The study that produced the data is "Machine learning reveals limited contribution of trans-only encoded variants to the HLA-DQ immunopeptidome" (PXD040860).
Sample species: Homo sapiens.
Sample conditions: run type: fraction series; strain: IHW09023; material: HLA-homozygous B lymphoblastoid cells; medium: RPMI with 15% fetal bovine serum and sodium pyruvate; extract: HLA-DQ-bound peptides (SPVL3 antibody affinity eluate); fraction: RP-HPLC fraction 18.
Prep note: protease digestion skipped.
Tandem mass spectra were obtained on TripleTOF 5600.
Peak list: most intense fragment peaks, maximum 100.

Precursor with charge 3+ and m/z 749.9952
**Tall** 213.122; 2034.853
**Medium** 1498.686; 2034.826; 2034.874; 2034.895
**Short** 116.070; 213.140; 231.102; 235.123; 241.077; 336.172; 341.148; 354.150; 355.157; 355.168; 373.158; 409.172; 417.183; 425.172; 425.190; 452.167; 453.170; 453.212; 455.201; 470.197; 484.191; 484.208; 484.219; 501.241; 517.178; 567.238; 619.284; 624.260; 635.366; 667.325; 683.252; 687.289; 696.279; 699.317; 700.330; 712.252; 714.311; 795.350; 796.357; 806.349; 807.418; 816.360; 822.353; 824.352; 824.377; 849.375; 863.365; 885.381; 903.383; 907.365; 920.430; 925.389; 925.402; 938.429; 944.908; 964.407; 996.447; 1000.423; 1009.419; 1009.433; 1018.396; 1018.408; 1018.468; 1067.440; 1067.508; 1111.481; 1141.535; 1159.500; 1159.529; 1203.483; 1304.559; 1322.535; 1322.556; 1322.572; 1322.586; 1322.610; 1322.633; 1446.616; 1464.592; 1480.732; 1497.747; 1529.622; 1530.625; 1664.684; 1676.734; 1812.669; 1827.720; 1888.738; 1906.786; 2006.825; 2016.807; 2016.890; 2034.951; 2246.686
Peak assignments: y1 +P at 116.070, y2 +P at 213.122, y6 at 700.330, b6 at 687.289, b7 +H at 824.352, b8 +T at 925.389, b10 +PH at 1159.500, b11 +Y at 1322.572, b14 +PEQ at 1676.734, b15 2+ +E at 903.383, b16 +T at 1906.786, b17 2+ +E at 1018.408, y4-H2O at 425.190, b2-H2O at 241.077, b7-H2O at 806.349, b8-H2O at 907.365, b10-H2O at 1141.535, b11-H2O at 1304.559, b13-H2O at 1530.625, b16-H2O at 1888.738, b16-H2O 2+ at 944.908, b17-H2O 2+ at 1009.419, a2 at 231.102, a7 at 796.357, internal HTP at 336.172, internal PEQ at 355.157, internal ADHT at 425.172, internal EADH at 453.170, internal PEQE at 484.208
Hits:
  EELEADHTPHYPEQETEPP - confident
Elemental formula: C97H138N24O38; Bonds covered: 11 of 18; Taxon: Homo sapiens; Neutral mass: 2246.964 Da; Order taken from the database: E1-D6, P9-H10, P12-E13